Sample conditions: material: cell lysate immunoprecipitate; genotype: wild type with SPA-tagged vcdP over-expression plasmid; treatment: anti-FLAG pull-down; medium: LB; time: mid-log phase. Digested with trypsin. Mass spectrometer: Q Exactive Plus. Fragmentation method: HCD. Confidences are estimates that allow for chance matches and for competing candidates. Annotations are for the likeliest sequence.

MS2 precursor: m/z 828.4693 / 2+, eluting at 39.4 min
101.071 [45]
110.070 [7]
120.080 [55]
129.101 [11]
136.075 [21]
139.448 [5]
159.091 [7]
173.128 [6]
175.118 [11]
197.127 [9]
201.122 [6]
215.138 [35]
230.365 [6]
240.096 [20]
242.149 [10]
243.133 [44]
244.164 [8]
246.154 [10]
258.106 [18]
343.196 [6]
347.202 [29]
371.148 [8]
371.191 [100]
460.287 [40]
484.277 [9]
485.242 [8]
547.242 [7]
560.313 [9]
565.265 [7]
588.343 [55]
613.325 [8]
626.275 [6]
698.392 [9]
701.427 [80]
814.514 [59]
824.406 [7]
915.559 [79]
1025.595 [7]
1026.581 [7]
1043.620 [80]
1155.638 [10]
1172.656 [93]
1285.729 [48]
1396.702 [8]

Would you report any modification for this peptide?
No reportable modification.

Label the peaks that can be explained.
y1+ +R	175.118
y2+ +A	246.154
y3+ +T	347.202
y4+ +L	460.287
y5+ +Q	588.343
y6+ +L	701.427
y7+ +I	814.514
y8+ +T	915.559
y9+ +Q	1043.620
y10+ +E	1172.656
b2+ +IE	243.133
b3+ +Q	371.191
b4+ +L	484.277
y9-NH3+	1026.581
y10-NH3+	1155.638
y12-H2O++	698.392
b7-H2O+	824.406
a2+	215.138
a3+	343.196
int EQ-H2O	240.096
int QL	242.149
int EQ	258.106
immonium Q	101.071

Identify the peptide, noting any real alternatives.
IEQLEQTILQLTAR (confidence 99%)

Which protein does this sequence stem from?
KfrA N-terminal DNA-binding domain-containing protein (VC_0882, Q9KTM0), residues 73 to 86.

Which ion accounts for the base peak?
That peak, m/z 371.191, is b3+: the first 3 residues (IEQ), charge 1+.

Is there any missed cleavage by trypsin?
There are none.

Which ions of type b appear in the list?
b2, b3 and b4.